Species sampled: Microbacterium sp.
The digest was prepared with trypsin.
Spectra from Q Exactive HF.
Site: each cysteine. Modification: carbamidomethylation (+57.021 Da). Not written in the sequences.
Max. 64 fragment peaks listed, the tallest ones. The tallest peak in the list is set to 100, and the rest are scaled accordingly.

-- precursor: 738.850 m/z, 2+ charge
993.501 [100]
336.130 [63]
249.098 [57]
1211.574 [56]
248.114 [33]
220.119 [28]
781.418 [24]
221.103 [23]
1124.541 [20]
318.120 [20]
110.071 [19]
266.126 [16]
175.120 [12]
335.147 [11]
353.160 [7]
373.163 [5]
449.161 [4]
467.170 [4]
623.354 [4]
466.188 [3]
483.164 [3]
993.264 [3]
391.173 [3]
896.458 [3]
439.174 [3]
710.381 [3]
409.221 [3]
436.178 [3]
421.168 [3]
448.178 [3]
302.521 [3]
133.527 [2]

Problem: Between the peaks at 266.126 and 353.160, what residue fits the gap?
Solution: Spacing 87.034 -> serine (S), residue mass 87.032.

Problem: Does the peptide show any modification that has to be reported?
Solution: No, none.

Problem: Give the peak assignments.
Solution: 175.120 = y1 | 409.221 = y3 | 623.354 = y5 | 710.381 = y6 | 781.418 = y7 | 896.458 = y8 | 993.501 = y9 | 1124.541 = y10 | 1211.574 = y11 | 266.126 = b2 | 353.160 = b3 | 248.114 = b2-H2O | 249.098 = b2-NH3 | 335.147 = b3-H2O | 336.130 = b3-NH3 | 466.188 = b4-H2O | 467.170 = b4-NH3 | 110.071 = H immonium

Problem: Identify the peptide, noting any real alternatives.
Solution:
1) QHSMPDASTIYAR, confident, 99%

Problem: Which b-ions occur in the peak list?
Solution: b2 and b3.

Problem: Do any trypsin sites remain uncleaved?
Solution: Zero.

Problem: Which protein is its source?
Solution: HtaA domain-containing protein (NMQ05_02035, A0ACD4B7G2, Microbacterium maritypicum), residues 731 to 743 (shared; other genes: 1).